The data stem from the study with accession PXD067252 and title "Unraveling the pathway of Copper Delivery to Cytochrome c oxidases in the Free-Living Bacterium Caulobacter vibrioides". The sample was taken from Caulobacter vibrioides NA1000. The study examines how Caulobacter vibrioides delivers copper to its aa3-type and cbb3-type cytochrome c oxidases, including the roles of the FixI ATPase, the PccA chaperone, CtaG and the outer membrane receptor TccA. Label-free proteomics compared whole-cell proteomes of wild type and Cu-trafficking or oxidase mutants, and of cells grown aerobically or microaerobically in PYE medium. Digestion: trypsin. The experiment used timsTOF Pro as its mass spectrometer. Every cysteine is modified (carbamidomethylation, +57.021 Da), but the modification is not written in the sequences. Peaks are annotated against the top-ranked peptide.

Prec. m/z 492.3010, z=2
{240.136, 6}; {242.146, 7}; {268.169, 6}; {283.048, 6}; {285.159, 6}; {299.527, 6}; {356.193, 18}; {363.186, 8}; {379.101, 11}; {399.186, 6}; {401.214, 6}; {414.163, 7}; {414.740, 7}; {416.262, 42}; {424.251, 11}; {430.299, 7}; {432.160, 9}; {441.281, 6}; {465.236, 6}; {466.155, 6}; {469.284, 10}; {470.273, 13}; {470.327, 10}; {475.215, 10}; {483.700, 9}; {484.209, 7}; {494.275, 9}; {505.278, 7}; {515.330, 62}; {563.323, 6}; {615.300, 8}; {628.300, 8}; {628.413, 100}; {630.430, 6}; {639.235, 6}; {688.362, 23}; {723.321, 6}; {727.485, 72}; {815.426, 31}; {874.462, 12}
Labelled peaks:
y4 416.262
y5 +V 515.330
y6 +L 628.413
y7 +V 727.485
b4 356.193
Leading candidate: AGQVLVAGLR - 90%
PTMs: none | Calculated mass: 982.5924 Da | Precursor error: -5.0 ppm | Intensity explained: 49% | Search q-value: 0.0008 | From protein: histidine kinase (CCNA_01363, A0A0H3C7R0) | Residues: 48-57 | Species: Caulobacter vibrioides | Residues the ladder does not order: A1-Q3, A7-R10